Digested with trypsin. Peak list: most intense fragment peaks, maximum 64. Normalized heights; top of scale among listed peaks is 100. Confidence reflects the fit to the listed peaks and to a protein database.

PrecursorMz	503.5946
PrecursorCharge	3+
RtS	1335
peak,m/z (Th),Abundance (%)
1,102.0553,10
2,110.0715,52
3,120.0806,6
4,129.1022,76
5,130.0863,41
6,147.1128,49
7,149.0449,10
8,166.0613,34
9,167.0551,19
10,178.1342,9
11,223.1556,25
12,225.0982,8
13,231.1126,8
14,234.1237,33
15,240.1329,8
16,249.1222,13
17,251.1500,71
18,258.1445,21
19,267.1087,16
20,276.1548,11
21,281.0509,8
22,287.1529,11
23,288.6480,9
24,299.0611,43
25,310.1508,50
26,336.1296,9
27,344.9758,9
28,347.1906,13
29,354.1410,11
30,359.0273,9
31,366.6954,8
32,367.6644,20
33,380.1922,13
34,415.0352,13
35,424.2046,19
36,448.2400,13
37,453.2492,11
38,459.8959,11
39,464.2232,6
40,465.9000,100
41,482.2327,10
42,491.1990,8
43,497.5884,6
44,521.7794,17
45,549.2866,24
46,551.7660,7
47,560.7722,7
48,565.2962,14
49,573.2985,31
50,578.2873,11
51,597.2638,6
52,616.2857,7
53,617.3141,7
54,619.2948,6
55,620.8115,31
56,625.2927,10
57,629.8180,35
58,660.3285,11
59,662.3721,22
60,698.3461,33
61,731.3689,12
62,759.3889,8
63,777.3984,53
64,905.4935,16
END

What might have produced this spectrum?
LHESHKDLTTAEK
Assignment confidence: firm

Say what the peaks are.
102.06  immonium E
110.07  immonium H
129.10  y1-H2O
130.09  y1-NH3
147.11  y1
223.16  a2
225.10  internal-SH
251.15  b2
258.14  y2-H2O
267.11  internal-HE
276.15  y2
336.13  internal-HES-H2O
347.19  y3
354.14  internal-HES
366.70  b6^2+
380.19  b3
424.20  b7^2+
448.24  y4
453.25  y8^2+
465.90  y12^3+
482.23  internal-ESHK
491.20  internal-HESH
497.59  p-H2O^3+
521.78  y9^2+
549.29  y5
565.30  y10^2+
617.31  b11^2+
620.81  y11-H2O^2+
629.82  y11^2+
662.37  y6
698.35  y12^2+
759.39  y7-H2O
777.40  y7
905.49  y8